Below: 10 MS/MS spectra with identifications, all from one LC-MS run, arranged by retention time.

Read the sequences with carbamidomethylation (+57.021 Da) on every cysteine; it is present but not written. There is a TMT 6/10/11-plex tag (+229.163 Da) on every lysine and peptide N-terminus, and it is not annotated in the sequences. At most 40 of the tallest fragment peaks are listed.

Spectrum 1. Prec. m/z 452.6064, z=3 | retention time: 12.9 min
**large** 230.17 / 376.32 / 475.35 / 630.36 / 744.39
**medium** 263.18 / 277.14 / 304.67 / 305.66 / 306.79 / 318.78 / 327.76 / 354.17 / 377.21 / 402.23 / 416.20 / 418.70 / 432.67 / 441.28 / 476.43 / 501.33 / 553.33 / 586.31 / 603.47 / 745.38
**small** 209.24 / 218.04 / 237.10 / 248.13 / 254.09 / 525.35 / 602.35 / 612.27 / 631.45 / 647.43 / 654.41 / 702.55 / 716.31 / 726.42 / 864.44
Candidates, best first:
- GEHTVQVK	99%
Ion assignments:
376.32  y1
475.35  y2
603.47  y3
702.55  y4
402.23  y5^2
416.20  b2
553.33  b3
277.14  b3^2
654.41  b4
327.76  b4^2
441.28  b6^2
586.31  y3-NH3
318.78  b4-H2O^2
864.44  b6-NH3
525.35  a3
476.43  y2 iso1

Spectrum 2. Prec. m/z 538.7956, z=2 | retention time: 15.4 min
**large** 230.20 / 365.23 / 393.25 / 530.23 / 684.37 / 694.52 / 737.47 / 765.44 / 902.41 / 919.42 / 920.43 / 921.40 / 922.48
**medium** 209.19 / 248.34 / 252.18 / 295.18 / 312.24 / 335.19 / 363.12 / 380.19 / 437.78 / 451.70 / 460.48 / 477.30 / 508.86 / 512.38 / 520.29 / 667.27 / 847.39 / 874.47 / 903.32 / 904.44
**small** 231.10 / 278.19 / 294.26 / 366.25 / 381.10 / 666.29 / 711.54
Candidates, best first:
- YFPGAHR	98%
Ion assignments:
312.24  y2
684.37  y6
393.25  b1
694.52  b4
765.44  b5
902.41  b6
294.26  y2-H2O
295.18  y2-NH3
667.27  y6-NH3
512.38  a2
874.47  a6
365.23  a1 or y3-H2O
903.32  b6 iso1

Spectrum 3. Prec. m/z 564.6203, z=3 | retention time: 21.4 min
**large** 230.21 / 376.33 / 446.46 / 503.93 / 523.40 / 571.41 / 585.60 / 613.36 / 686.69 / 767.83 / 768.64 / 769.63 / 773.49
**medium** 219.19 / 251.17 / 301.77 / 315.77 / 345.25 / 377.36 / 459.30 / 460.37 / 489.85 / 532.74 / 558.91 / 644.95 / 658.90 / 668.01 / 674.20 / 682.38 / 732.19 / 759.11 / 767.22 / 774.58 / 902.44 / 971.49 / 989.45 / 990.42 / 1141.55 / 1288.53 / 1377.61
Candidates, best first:
- DRECESYFK	99%
Ion assignments:
376.33  y1
523.40  y2
773.49  y4
902.44  y5
674.20  y8^2
345.25  b1
251.17  b2^2
315.77  b3^2
460.37  b5^2
503.93  b6^2
585.60  b7^2
658.90  b8^2
613.36  b3-NH3
989.45  b6-NH3
558.91  parent-H2O^3
377.36  y1 iso1
774.58  y4 iso1
990.42  b6-NH3 iso1

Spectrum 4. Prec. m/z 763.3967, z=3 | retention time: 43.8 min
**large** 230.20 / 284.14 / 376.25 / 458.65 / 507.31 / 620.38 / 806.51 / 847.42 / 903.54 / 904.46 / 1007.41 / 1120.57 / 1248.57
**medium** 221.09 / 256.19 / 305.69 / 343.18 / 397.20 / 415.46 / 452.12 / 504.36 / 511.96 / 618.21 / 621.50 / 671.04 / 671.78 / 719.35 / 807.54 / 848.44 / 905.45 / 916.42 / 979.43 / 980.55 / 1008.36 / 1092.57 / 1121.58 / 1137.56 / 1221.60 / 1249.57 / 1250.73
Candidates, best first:
- LDCTQCLQHPWLMK	99%
Ion assignments:
376.25  y1
507.31  y2
620.38  y3
806.51  y4
903.54  y5
916.42  y12^2
343.18  b1
618.21  b3
719.35  b4
847.42  b5
1007.41  b6
504.36  b6^2
1120.57  b7
1248.57  b8
979.43  a6
621.50  y3 iso1
807.54  y4 iso1
848.44  b5 iso1
1008.36  b6 iso1
1121.58  b7 iso1
1249.57  b8 iso1

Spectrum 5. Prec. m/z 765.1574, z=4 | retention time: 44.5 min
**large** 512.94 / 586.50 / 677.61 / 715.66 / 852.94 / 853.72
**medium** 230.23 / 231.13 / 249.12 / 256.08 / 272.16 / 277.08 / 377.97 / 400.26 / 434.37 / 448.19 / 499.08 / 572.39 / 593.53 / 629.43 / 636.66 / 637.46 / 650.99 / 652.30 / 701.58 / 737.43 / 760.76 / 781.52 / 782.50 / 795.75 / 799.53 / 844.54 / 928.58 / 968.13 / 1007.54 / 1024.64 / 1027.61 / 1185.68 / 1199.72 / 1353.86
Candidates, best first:
- ERPGLIEFEECDPASAVEGIKPR	99%
Ion assignments:
272.16  y2
629.43  y3
799.53  y5
400.26  y5^2
928.58  y6
1027.61  y7
1185.68  y9
593.53  y9^2
1353.86  y11
677.61  y11^2
782.50  b5
448.19  b6^2
1024.64  b7
512.94  b7^2
586.50  b8^2
650.99  b9^2
715.66  b10^2
795.75  b11^2
852.94  b12^2
781.52  y5-H2O
652.30  b4-NH3
760.76  parent-H2O^4

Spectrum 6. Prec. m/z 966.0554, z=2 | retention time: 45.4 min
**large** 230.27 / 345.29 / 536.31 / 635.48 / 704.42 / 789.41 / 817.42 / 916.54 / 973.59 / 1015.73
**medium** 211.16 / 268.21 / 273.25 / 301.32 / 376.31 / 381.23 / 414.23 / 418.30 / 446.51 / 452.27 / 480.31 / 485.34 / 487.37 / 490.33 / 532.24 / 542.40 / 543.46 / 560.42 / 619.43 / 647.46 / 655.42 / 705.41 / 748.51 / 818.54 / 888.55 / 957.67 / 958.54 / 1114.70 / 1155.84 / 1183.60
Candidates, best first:
- DTNSGLVGPLLVCK	99%
Ion assignments:
376.31  y1
536.31  y2
635.48  y3
748.51  y4
958.54  y6
1015.73  y7
1114.70  y8
345.29  b1
560.42  b3
647.46  b4
704.42  b5
817.42  b6
916.54  b7
973.59  b8
1183.60  b10
542.40  b3-H2O
418.30  a2
532.24  a3
619.43  a4
888.55  a7
543.46  b3-H2O iso1
705.41  b5 iso1
818.54  b6 iso1

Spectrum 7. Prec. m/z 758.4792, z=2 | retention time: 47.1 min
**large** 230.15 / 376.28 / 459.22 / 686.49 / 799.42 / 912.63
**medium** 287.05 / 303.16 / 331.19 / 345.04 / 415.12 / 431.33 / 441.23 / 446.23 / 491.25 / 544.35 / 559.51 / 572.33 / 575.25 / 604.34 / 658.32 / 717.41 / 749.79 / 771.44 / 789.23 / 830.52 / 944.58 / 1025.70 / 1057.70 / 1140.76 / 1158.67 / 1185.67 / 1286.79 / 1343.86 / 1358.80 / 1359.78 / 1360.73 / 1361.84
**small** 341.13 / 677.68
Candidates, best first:
- TQLNLLLDK	99%
Ion assignments:
376.28  y1
491.25  y2
604.34  y3
717.41  y4
830.52  y5
944.58  y6
1057.70  y7
1185.67  y8
331.19  b1
459.22  b2
572.33  b3
686.49  b4
799.42  b5
912.63  b6
1025.70  b7
1140.76  b8
441.23  b2-H2O
303.16  a1
431.33  a2
544.35  a3
771.44  a5
749.79  parent-H2O^2

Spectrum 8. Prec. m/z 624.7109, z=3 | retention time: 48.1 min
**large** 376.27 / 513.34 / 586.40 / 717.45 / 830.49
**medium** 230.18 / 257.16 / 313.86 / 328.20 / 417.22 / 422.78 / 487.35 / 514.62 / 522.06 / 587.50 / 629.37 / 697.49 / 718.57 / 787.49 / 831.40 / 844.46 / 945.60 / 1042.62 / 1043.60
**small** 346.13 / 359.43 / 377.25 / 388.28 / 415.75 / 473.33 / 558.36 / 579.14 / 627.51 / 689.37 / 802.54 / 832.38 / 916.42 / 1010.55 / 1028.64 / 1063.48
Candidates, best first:
- GTVVMIPTFALHK	99%
Ion assignments:
376.27  y1
513.34  y2
257.16  y2^2
313.86  y3^2
697.49  y4
844.46  y5
422.78  y5^2
945.60  y6
473.33  y6^2
1042.62  y7
522.06  y7^2
388.28  b2
487.35  b3
586.40  b4
717.45  b5
830.49  b6
415.75  b6^2
1028.64  b8
514.62  b8^2
1010.55  b8-H2O
558.36  a4
689.37  a5
377.25  y1 iso1
587.50  b4 iso1
718.57  b5 iso1
831.40  b6 iso1
1043.60  y7 iso1

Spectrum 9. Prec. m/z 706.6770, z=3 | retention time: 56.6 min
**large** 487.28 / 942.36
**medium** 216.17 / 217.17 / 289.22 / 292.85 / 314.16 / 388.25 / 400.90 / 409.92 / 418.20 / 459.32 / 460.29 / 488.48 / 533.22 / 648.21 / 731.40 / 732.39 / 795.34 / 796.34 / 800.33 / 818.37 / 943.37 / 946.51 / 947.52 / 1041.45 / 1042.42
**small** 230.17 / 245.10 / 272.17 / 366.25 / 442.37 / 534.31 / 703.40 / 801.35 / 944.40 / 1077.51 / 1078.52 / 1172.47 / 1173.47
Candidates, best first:
- TGVPFSQMVFFDDENR	99%
Ion assignments:
289.22  y2
418.20  y3
533.22  y4
648.21  y5
795.34  y6
942.36  y7
1041.45  y8
1172.47  y9
388.25  b2
487.28  b3
292.85  b4^2
731.40  b5
366.25  b5^2
818.37  b6
409.92  b6^2
946.51  b7
1077.51  b8
272.17  y2-NH3
459.32  a3
703.40  a5
534.31  y4 iso1
732.39  b5 iso1
796.34  y6 iso1
943.37  y7 iso1
947.52  b7 iso1
1042.42  y8 iso1
1173.47  y9 iso1

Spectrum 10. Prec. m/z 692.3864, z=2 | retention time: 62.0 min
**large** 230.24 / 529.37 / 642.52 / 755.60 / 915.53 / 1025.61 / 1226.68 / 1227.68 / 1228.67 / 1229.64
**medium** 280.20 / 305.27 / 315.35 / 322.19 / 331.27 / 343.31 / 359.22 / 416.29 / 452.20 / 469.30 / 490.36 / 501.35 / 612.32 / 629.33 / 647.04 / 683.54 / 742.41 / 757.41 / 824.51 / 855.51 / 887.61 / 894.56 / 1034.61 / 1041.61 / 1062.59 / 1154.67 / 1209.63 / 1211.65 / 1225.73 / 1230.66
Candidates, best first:
- EGLLLCFFR	99%
Ion assignments:
322.19  y2
469.30  y3
629.33  y4
315.35  y4^2
742.41  y5
855.51  y6
1025.61  y8
359.22  b1
416.29  b2
529.37  b3
642.52  b4
755.60  b5
915.53  b6
1062.59  b7
1209.63  b8
305.27  y2-NH3
452.20  y3-NH3
612.32  y4-NH3
331.27  a1
501.35  a3
887.61  a6
1034.61  a7
683.54  parent-H2O^2

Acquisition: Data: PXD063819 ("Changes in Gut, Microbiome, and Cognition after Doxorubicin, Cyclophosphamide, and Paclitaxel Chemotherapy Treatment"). Sampled organism(s): Mus musculus. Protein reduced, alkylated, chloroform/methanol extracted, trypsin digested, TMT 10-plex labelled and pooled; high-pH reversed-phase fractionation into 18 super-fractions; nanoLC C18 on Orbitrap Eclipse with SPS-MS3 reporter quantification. Cleaved with trypsin. Acquisition instrument: Orbitrap Eclipse. Fragment tolerance: 0.5 m/z.